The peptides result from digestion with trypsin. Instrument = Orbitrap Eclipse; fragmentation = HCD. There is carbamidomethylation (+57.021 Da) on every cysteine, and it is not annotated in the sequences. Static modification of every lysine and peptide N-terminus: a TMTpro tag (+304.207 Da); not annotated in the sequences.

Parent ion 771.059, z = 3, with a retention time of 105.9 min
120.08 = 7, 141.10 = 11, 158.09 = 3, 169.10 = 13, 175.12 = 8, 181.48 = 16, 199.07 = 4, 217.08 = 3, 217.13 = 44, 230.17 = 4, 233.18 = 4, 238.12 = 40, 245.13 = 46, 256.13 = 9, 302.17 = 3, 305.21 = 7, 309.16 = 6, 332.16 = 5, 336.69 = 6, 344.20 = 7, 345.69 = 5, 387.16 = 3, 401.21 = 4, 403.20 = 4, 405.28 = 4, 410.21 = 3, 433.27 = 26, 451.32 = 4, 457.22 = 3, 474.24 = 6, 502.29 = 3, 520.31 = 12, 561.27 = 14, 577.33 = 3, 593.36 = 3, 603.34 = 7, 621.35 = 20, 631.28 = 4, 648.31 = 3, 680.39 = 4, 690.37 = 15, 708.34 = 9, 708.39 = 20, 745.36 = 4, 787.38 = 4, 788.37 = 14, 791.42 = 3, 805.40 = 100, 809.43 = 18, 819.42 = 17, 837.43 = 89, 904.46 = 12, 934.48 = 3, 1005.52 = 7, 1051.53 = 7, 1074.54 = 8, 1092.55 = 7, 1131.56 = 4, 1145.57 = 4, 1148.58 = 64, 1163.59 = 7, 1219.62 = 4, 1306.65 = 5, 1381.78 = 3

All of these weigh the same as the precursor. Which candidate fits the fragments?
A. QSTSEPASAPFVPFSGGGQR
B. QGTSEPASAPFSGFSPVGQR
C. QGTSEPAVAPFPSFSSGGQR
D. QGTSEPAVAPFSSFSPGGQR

Answer: A
In terms of matched b and y ions, the counts are 20 for A, 4 for B, 3 for C and 3 for D.

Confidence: very strong, 99%
Peak assignments:
120.08 imm. F
141.10 int. PA-CO
158.09 y1-NH3
169.10 int. PA
175.12 y1
199.07 int. SE-H2O
217.08 int. SE
217.13 int. PF-CO
238.12 int. PAS-H2O
245.13 int. PF
256.13 int. PAS
305.21 tag ion
332.16 int. PFS
344.20 int. PFV
403.20 y8(2+)
405.28 a1
433.27 b1
457.22 y5-NH3
474.24 y5
502.29 b2-H2O
520.31 b2
561.27 y6
593.36 a3
603.34 b3-H2O
621.35 b3
680.39 a4
690.37 b4-H2O
708.34 y7
708.39 b4
787.38 y8-H2O
788.37 y8-NH3
805.40 y8
809.43 a5
819.42 b5-H2O
837.43 b5
904.46 y9
934.48 b6
1005.52 b7
1051.53 y10
1074.54 b8-H2O
1092.55 b8
1131.56 y11-NH3
1145.57 b9-H2O
1148.58 y11
1163.59 b9
1219.62 y12
1306.65 y13